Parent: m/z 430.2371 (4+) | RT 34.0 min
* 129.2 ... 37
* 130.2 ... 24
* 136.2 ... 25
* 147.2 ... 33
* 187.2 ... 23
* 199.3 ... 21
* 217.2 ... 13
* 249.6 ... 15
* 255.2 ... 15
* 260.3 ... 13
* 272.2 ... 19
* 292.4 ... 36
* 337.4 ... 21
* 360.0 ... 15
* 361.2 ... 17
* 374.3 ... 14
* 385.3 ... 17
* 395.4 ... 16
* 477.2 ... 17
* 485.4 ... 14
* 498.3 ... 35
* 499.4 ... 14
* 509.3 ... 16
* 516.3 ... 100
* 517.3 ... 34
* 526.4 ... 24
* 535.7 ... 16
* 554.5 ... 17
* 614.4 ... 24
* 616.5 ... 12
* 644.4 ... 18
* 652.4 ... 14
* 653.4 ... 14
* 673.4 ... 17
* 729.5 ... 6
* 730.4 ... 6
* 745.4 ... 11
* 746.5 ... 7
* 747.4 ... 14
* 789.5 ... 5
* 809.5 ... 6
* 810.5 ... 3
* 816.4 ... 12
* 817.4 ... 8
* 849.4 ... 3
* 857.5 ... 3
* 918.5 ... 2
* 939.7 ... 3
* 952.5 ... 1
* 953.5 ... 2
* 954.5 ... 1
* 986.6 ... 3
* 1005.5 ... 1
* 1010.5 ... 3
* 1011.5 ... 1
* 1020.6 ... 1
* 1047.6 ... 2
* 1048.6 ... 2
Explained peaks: 147.2 -> y1 +K; 260.3 -> y2 +L; 361.2 -> y3 +T; 816.4 -> y6 +YYE; 953.5 -> y7 +H; 477.2 -> y7^2+; 1010.5 -> y8 +G; 554.5 -> y9^2+ +P; 535.7 -> y13^3+; 498.3 -> b4; 249.6 -> b4^2+; 129.2 -> y1-H2O; 747.4 -> b7-H2O; 374.3 -> b7-H2O^2+; 1047.6 -> b9-H2O; 199.3 -> a2; 136.2 -> immonium Y; 499.4 -> b4 M+1; 817.4 -> y6 M+1; 1011.5 -> y8 M+1
Peptide call: LIRDLPGHYYETLK, high, 99%
Calculated monoisotopic mass: 1716.9199 Da
Mass error: -0.4 ppm
Intensity explained: 36%
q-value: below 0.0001
Protein match: Rho GTPase-activating protein 23 (Arhgap23, Q69ZH9)
Species: Mus musculus
Stretches of unproven order: I2-D4, Y9-E11

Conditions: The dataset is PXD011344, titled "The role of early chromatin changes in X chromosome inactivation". The biological material was derived from Mus musculus. Protein digestion was performed with trypsin. Acquisition: HCD on Orbitrap Fusion. MS2 resolution: low (0.5 m/z tolerance).